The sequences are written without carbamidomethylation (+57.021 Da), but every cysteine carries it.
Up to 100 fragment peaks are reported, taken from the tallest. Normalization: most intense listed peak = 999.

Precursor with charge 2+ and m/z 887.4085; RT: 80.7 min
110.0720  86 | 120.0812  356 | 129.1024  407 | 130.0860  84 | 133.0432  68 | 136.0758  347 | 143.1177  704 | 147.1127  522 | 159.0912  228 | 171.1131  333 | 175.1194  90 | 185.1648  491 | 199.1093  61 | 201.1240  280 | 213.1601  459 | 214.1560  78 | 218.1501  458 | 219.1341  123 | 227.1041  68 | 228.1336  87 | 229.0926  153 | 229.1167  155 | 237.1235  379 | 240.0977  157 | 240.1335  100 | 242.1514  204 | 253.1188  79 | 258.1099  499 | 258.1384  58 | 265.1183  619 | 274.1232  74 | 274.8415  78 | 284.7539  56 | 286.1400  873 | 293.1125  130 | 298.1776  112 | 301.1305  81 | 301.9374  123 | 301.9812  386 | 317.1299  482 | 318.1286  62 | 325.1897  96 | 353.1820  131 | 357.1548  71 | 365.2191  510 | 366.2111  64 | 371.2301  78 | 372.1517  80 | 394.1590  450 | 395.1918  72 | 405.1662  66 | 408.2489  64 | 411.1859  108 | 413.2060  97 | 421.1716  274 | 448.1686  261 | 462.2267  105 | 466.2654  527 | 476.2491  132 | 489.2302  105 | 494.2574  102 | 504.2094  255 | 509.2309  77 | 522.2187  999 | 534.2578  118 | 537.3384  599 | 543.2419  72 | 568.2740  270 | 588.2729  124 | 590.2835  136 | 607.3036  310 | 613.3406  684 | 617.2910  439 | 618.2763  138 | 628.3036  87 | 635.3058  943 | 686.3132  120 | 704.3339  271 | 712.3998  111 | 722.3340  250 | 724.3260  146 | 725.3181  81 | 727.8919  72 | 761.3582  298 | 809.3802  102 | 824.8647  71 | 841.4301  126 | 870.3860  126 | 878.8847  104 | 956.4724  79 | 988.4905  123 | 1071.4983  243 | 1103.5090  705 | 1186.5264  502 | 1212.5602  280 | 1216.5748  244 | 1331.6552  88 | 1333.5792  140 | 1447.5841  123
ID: VLNNM[Oxidation]DDDEVFTFAK (firm, 99%)
PTMs: oxidation on M5
Molecular formula: C77H116N18O28S
Calculated mass: 1772.7927 Da
Precursor mass error: +5.5 ppm
Intensity explained: 27%
Bond coverage: 12 of 14
Stretches of unproven order: V1-L2, D8-E9
Peaks accounted for: 147.1127 [y1] | 218.1501 [y2] | 365.2191 [y3] | 466.2654 [y4] | 613.3406 [y5] | 712.3998 [y6] | 956.4724 [y8] | 1071.4983 [y9] | 1186.5264 [y10] | 1333.5792 [y11] | 1447.5841 [y12] | 213.1601 [b2] | 588.2729 [b5] | 129.1024 [y1-H2O] | 130.0860 [y1-NH3] | 201.1240 [y2-NH3] | 185.1648 [a2] | 878.8847 [p-NH3++] | 120.0812 [imm. F]

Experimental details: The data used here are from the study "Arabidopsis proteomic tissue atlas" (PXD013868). Sample origin: Arabidopsis thaliana. Recorded for this sample: strain: Columbia-0; genotype: wild type. Digestion was done with trypsin. How were the spectra acquired? On Q Exactive HF, using HCD.